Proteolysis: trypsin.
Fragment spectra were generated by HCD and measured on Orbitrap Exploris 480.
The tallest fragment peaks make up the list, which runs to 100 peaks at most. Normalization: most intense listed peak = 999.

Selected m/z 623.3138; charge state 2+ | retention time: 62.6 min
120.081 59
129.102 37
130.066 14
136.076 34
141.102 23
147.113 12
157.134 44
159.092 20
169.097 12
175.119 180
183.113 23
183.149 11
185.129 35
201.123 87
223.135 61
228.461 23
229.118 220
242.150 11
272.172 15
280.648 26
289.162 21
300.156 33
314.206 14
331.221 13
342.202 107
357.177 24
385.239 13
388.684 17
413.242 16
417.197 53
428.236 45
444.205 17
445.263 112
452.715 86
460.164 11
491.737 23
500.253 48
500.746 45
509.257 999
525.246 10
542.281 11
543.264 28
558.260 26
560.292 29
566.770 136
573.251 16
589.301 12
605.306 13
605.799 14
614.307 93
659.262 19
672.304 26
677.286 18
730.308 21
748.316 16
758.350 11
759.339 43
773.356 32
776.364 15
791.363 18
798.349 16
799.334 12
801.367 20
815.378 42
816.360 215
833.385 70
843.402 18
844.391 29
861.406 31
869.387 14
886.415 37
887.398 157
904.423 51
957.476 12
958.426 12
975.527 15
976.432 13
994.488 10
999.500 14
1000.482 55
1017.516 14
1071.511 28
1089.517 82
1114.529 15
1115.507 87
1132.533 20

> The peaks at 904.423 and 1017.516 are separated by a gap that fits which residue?
gap=113.093; residue=leucine or isoleucine (L/I); residue mass=113.084

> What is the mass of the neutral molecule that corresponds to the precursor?
1244.613 Da, the result of (m/z minus 1.00728) times 2.

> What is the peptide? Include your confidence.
{"IDLAGSEDNRR": 0.99}

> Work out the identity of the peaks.
int LA-CO	157.13
y1	175.12
int LA	185.13
a2	201.12
b2	229.12
int LAG	242.15
int DLA	300.16
a3	314.21
y2	331.22
b3	342.20
int DLAG	357.18
y6^2	388.68
b4	413.24
y7^2	417.20
y3-NH3	428.24
y8-NH3^2	444.21
y3	445.26
y8^2	452.72
y9-H2O^2	500.25
y9-NH3^2	500.75
y9^2	509.26
y4-H2O	542.28
y4-NH3	543.26
y10-NH3^2	558.26
y4	560.29
y10^2	566.77
p-H2O^2	614.31
y5-NH3	672.30
y6-H2O	758.35
y6-NH3	759.34
y6	776.36
b8	801.37
y7-H2O	815.38
y7-NH3	816.36
y7	833.39
y8-H2O	886.42
y8-NH3	887.40
y8	904.42
y9-H2O	999.50
y9-NH3	1000.48
y9	1017.52
b10	1071.51
y10-H2O	1114.53
y10-NH3	1115.51
y10	1132.53

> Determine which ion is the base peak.
Ion: y9^2. m/z: 509.257. Corresponds to the last 9 residues (LAGSEDNRR), charge 2+.